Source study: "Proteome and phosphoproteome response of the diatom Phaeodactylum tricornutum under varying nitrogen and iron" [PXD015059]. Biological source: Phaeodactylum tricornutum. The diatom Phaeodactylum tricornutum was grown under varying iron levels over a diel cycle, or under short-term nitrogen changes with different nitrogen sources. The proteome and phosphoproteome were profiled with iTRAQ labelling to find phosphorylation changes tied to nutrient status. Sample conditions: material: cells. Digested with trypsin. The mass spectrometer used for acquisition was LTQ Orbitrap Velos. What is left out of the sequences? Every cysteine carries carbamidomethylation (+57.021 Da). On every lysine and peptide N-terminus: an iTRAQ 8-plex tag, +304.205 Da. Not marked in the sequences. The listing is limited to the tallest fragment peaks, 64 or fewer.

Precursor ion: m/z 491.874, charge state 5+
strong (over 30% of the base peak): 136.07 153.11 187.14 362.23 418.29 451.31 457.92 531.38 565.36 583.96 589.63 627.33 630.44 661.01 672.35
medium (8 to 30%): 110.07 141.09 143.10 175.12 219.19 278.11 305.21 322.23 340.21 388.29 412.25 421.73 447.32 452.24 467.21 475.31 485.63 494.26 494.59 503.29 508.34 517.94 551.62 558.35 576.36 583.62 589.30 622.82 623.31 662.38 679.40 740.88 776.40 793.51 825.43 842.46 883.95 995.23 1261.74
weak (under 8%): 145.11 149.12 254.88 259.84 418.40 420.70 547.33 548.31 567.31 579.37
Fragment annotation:
136.07 → immonium Y
589.63 → y12+++
362.23 → b1
661.01 → y14+++
627.33 → y13+++
672.35 → y8++
305.21 → intact tag
740.88 → y9++
475.31 → b2
517.94 → y10+++
883.95 → y12++
110.07 → immonium H
622.82 → y7++
551.62 → y11+++
494.26 → y9+++
558.35 → b3-H2O
447.32 → a2
576.36 → b3
776.40 → y10++
175.12 → y1
412.25 → y4++
548.31 → b8-NH3++
Call: GITINTAHVEYETKDR
Probability: 0.99
Intensity explained: 42%; Backbone bonds with an ion: 11 of 15; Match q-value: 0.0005; Protein: Elongation factor Tu, chloroplastic (tufA, A0T0K6)